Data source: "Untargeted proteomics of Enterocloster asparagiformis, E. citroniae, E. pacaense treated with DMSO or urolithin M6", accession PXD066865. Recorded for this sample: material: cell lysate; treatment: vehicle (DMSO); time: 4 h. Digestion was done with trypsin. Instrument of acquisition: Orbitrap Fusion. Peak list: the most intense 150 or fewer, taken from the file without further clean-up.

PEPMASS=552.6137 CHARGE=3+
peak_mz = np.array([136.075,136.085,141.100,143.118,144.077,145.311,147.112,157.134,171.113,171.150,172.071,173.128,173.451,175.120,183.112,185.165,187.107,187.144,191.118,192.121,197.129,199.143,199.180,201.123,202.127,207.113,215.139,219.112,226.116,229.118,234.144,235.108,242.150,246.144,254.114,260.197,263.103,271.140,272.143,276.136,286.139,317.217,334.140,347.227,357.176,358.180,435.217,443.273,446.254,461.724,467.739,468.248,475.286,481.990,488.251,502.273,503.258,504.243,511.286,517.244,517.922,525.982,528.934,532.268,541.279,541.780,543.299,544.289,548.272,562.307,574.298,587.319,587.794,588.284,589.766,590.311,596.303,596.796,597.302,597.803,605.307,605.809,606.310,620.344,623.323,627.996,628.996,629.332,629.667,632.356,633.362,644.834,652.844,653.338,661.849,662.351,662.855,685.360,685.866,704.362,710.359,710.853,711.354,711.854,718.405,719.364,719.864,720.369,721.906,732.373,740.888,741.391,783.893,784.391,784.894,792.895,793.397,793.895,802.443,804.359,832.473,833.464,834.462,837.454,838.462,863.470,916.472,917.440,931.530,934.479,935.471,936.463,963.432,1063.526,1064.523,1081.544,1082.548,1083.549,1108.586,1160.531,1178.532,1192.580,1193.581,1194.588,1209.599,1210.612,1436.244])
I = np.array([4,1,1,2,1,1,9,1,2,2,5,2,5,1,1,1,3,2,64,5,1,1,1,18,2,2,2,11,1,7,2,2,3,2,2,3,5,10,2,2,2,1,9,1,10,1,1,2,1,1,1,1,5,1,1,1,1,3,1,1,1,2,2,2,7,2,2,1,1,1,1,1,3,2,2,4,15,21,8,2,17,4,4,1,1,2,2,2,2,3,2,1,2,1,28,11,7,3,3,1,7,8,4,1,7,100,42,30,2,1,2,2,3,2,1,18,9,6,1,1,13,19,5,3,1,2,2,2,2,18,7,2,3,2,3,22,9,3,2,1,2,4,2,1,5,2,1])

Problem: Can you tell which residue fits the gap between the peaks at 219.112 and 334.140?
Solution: The observed gap, 115.028, agrees with the residue mass of aspartate (D), 115.027.

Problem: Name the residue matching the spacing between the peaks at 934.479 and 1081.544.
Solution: The separation is 147.065, consistent with phenylalanine (F) at residue mass 147.068.

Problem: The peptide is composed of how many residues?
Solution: Residue count: 14.

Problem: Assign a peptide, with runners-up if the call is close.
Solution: AFDIQFTDKDNTLK 0.99

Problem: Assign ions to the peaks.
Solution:
147.112	y(1)+
187.144	internal TL-CO
191.118	a(2)+
192.121	a(2)+ isotope
197.129	internal TL-H2O
201.123	internal DI-CO
202.127	internal DI-CO isotope
215.139	internal TL
219.112	b(2)+
229.118	internal DI
235.108	internal FD-CO
242.150	internal IQ
260.197	y(2)+
263.103	internal FD
276.136	internal QF
334.140	b(3)+
357.176	internal DIQ
358.180	internal DIQ isotope
467.739	y(8)++
475.286	y(4)+
504.243	internal FDIQ
528.934	y(13)+++
532.268	y(9)-H2O++
541.279	y(9)++
541.780	y(9)++ isotope
590.311	y(5)+
596.303	y(10)-H2O++
596.796	y(10)-NH3++
597.302	y(10)-NH3++ isotope
597.803	y(10)-NH3++ 2nd isotope
605.307	y(10)++
605.809	y(10)++ isotope
606.310	y(10)++ 2nd isotope
652.844	y(11)-H2O++
661.849	y(11)++
662.351	y(11)++ isotope
662.855	y(11)++ 2nd isotope
710.359	y(12)-H2O++
710.853	y(12)-NH3++
711.354	y(12)-NH3++ isotope
711.854	y(12)-NH3++ 2nd isotope
718.405	y(6)+
719.364	y(12)++
719.864	y(12)++ isotope
720.369	y(12)++ 2nd isotope
783.893	y(13)-H2O++
784.391	y(13)-H2O++ isotope
784.894	y(13)-H2O++ 2nd isotope
792.895	y(13)++
793.397	y(13)++ isotope
793.895	y(13)++ 2nd isotope
916.472	y(8)-H2O+
934.479	y(8)+
1063.526	y(9)-H2O+
1064.523	y(9)-NH3+
1081.544	y(9)+
1082.548	y(9)+ isotope
1083.549	y(9)+ 2nd isotope
1192.580	y(10)-NH3+
1193.581	y(10)-NH3+ isotope
1194.588	y(10)-NH3+ 2nd isotope
1209.599	y(10)+
1210.612	y(10)+ isotope